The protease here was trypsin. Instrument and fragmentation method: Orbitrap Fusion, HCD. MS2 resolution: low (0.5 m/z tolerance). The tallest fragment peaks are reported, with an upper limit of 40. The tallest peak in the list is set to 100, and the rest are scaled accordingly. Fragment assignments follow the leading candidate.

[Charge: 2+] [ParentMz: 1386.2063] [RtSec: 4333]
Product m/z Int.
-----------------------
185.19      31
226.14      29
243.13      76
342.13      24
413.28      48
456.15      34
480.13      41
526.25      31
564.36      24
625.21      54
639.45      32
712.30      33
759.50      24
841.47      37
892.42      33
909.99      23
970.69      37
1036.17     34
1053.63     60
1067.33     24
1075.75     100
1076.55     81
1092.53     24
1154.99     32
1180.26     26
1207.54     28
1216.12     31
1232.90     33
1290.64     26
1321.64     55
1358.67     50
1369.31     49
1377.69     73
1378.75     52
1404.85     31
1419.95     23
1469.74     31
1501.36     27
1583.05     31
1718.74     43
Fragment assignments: 480.13 is y4 | 892.42 is y8 | 1092.53 is y10 +TV | 1207.54 is y11 +D | 1321.64 is y12 +N | 1718.74 is y15 +HLF | 1180.26 is y21^2 | 1216.12 is y22^2 +A | 243.13 is b2 +NQ | 342.13 is b3 +V | 413.28 is b4 +A | 526.25 is b5 +L | 625.21 is b6 +V | 712.30 is b7 +S | 1053.63 is b10 +QNV | 226.14 is b2-NH3 | 1290.64 is b24-NH3^2 or b24-H2O^2
Possible sequences: {"NQVALVSQNVHLFNDTVANNIAYAR": 0.90}
Modified residues: none | Theoretical neutral mass: 2770.4151 Da | Precursor error: -6.1 ppm | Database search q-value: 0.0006